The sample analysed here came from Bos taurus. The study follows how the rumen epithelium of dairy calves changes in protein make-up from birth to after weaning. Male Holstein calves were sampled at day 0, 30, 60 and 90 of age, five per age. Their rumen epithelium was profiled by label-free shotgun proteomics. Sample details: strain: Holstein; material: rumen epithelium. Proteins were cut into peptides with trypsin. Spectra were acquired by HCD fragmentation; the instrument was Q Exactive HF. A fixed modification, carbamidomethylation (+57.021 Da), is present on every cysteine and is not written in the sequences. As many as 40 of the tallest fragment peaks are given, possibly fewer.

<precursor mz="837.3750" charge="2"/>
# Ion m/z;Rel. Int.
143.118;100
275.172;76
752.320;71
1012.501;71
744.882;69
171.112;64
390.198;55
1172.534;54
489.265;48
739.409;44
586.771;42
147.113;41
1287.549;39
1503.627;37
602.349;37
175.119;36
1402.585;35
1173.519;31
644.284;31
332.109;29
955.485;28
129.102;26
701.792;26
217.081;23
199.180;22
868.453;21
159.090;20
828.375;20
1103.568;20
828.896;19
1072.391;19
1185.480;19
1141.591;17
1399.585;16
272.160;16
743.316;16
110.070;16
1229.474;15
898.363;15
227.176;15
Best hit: GITDDCGSEHLVDGAK
Match confidence: 99%
Molecular formula: C67H108N20O28S; Calculated mass: 1672.7363 Da; Peptide ends: one end was not made by the enzyme; Stretches of unproven order: G1-I2, G14-A15
Fragment matches:
147.113  y1
275.172  y3
390.198  y4
489.265  y5
602.349  y6
739.409  y7
868.453  y8
955.485  y9
1012.501  y10
1172.534  y11
586.771  y11 2+
1287.549  y12
644.284  y12 2+
1402.585  y13
701.792  y13 2+
1503.627  y14
752.320  y14 2+
171.112  b2
272.160  b3
1072.391  b10
1185.480  b11
1399.585  b13
129.102  y1-H2O
743.316  y14-H2O 2+
143.118  a2
828.375  p-H2O 2+
217.081  int(TD)
332.109  int(TDD)
110.070  immonium H